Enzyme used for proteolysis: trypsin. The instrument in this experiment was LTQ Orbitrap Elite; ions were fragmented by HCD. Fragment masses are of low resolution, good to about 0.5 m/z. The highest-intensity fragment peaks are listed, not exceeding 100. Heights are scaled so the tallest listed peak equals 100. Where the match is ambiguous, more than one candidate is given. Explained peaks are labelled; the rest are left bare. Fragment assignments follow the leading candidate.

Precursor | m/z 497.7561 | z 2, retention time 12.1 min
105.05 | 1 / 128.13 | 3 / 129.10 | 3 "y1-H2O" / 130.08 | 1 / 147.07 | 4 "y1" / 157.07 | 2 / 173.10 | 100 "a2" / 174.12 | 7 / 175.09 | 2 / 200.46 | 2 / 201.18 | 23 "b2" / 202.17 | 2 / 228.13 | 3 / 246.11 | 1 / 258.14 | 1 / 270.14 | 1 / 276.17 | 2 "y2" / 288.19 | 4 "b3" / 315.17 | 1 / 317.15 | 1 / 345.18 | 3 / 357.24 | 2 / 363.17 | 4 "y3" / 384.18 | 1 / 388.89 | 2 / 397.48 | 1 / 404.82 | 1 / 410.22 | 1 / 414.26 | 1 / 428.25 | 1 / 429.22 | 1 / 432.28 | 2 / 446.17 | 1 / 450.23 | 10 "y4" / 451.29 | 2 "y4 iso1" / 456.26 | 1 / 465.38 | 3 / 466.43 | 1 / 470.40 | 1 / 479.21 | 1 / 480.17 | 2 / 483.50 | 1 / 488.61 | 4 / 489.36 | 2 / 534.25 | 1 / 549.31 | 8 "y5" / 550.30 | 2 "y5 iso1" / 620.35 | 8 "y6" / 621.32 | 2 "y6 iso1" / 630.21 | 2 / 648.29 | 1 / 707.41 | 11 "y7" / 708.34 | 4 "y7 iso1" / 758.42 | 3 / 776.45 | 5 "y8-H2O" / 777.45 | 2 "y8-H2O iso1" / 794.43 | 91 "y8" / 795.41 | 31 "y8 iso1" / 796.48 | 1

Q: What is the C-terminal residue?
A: Lysine (K).

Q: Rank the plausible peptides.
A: SISSAVSSEK
Match probability: 99%

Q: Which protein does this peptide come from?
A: RsgI N-terminal anti-sigma domain-containing protein (Ccel_1740, B8I2U8, Ruminiclostridium cellulolyticum), residues 163 to 172.

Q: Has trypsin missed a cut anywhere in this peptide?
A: No missed sites.

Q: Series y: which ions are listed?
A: y1, y2, y3, y4, y5, y6, y7 and y8.